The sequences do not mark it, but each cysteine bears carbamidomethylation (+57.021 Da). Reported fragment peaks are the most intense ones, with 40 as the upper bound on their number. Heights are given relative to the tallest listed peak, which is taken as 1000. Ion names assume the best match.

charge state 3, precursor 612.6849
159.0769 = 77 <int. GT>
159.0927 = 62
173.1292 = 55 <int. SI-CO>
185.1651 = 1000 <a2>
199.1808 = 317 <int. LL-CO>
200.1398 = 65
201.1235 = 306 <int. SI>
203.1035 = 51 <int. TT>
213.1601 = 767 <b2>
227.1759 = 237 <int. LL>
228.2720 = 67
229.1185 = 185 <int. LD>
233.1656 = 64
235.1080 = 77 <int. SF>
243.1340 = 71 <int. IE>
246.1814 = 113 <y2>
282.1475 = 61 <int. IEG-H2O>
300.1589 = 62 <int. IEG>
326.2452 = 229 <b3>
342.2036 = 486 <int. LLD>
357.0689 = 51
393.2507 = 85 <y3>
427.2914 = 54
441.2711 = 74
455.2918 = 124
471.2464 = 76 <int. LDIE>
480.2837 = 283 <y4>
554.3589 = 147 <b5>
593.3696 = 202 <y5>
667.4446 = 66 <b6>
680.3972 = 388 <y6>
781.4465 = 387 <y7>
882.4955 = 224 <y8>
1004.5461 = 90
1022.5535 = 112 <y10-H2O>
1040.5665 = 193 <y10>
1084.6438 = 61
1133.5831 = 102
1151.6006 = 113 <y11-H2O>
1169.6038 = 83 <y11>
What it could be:
1. VLLLDIEGTTTSISFVK [0.99]
PTMs: none
Calculated monoisotopic mass: 1835.0292 Da
Mass error: +2.0 ppm
Share of listed intensity explained: 89%
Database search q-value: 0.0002
Order taken from the database: V1-L2, L4-D5, G8-T9, V16-K17

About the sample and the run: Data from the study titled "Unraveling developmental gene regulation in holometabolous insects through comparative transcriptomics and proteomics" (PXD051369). The biological material was derived from Bombyx mori. Sample conditions: material: whole animal; time: egg, freshly laid (white); stage: egg. Digestion enzyme: trypsin. Note that the data were acquired on Orbitrap Exploris 480 with HCD fragmentation.